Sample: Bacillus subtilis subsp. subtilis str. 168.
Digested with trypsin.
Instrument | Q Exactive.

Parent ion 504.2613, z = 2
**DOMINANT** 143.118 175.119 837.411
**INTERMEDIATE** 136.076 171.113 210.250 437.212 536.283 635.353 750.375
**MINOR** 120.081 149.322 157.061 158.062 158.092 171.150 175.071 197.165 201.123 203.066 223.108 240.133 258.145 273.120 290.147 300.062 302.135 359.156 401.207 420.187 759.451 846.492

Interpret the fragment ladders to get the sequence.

Charge 2+ and m/z 504.2613 put the neutral mass of the precursor at 1006.508 Da.

In the y series, reading runs from the C-terminus and begins at water plus a proton (19.018):
y1 175.119: +156.101 = R
y2 290.147: +115.028 = D
y3 437.212: +147.065 = F
y4 536.283: +99.071 = V
y5 635.353: +99.070 = V
y6 750.375: +115.022 = D
y7 837.411: +87.036 = S
Last y ion to whole peptide (MH+): 170.10 = a gap (could be A + V, or G + L/I, in either order)

The b ions, taken from the N-terminus, build up from a proton (1.007):
b2 171.113: +170.106 = a gap (could be A + V, or G + L/I, in either order)
b3 258.145: +87.032 = S

These singly charged ions give only part of the sequence: [gap 170.106]SDVVFDR.

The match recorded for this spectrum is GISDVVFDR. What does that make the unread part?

170.106 = GI (calculated 170.106)
The whole peptide comes to 1006.508 Da, against 1006.508 measured.

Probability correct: 99%
Assigned peaks: {"F immonium": 120.081, "a2": 143.118, "y1-NH3": 158.092, "b2": 171.113, "internal SD-CO": 175.071, "y1": 175.119, "internal IS": 201.123, "internal SD": 203.066, "b3-H2O": 240.133, "b3": 258.145, "y2-NH3": 273.120, "y2": 290.147, "internal SDV": 302.135, "y3-NH3": 420.187, "y3": 437.212, "y4": 536.283, "y5": 635.353, "y6": 750.375, "y7": 837.411}